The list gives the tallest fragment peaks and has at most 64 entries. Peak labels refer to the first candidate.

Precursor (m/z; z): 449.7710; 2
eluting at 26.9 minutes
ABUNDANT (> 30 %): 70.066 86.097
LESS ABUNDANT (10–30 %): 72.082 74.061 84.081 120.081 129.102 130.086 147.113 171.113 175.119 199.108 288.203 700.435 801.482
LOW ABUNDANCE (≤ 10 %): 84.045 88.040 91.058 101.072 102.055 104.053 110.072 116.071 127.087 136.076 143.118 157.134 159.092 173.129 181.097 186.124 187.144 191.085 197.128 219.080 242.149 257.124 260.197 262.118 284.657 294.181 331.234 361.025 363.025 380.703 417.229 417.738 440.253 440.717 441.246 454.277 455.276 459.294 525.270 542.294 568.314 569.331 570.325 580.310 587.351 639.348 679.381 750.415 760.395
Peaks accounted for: 147.113: y1 | 260.197: y2 | 331.234: y3 | 459.294: y4 | 587.351: y5 | 294.181: y5²⁺ | 700.435: y6 | 801.482: y7 | 199.108: b2 | 440.253: b4 | 568.314: b5 | 639.348: b6 | 129.102: y1-H2O | 130.086: y1-NH3 | 570.325: y5-NH3 | 181.097: b2-H2O | 171.113: a2 | 242.149: int(LQ) | 257.124: int(QQ) | 441.246: int(LQQA) | 70.066: imm(P) | 74.061: imm(T) | 84.045: imm(Q-NH3) | 84.081: imm(K-NH3) | 86.097: imm(L/I) | 101.072: imm(Q)
Candidate: PTLQQAIK
Est. probability: 99%
Calculated mass: 897.5284 Da; Mass error: -1.0 ppm; Intensity explained: 61%; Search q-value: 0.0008; From protein: UvrABC system protein B (uvrB, A1B1L9); Protein positions: 289-296; Organism: Paracoccus denitrificans; Neutral mass: 897.527 Da; Residues whose order the peaks leave open: none

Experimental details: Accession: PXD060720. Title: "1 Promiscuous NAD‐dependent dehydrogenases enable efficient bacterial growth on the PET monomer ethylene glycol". Species of origin: Paracoccus denitrificans SD1. The sample: material: cells. Protease for the digest: trypsin. The spectra come from Orbitrap Exploris 480, and fragmentation was by HCD.